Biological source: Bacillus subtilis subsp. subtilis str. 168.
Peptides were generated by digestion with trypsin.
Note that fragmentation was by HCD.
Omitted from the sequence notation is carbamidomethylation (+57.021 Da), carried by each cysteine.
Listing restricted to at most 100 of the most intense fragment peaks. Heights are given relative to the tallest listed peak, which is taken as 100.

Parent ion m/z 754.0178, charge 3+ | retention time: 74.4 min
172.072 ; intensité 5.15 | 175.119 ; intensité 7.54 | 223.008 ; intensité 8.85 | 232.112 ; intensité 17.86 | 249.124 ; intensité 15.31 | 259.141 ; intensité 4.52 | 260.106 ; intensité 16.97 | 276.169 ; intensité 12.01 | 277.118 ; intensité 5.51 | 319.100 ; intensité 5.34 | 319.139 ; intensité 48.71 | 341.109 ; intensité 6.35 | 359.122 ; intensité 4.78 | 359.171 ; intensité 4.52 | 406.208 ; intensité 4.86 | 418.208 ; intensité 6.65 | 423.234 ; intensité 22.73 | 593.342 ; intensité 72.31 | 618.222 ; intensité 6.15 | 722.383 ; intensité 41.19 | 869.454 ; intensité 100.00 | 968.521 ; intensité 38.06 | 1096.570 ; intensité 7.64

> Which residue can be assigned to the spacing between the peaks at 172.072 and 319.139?
Measured gap 147.067 versus residue mass 147.068: a match to phenylalanine (F).

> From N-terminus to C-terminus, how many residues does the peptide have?
Number of residues: 19.

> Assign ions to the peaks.
m/z 175.119: y1
m/z 276.169: y2
m/z 423.234: y3
m/z 593.342: y5
m/z 722.383: y6
m/z 869.454: y7
m/z 968.521: y8
m/z 1096.570: y9
m/z 172.072: b2
m/z 319.139: b3
m/z 418.208: b4
m/z 259.141: y2-NH3
m/z 406.208: y3-NH3
m/z 232.112: int(VC-CO)
m/z 249.124: int(FT)
m/z 260.106: int(VC)
m/z 277.118: int(FE)
m/z 341.109: int(END-H2O)
m/z 359.122: int(END)

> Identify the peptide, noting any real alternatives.
NGFVCVENDEQVFEGIFTR
Est. probability: 99%
Runners-up: none in contention

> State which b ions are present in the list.
b2, b3 and b4.

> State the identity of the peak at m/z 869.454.
Ion: y7. m/z: 869.454. Corresponds to the last 7 residues (FEGIFTR), charge 1+.

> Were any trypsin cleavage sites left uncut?
No.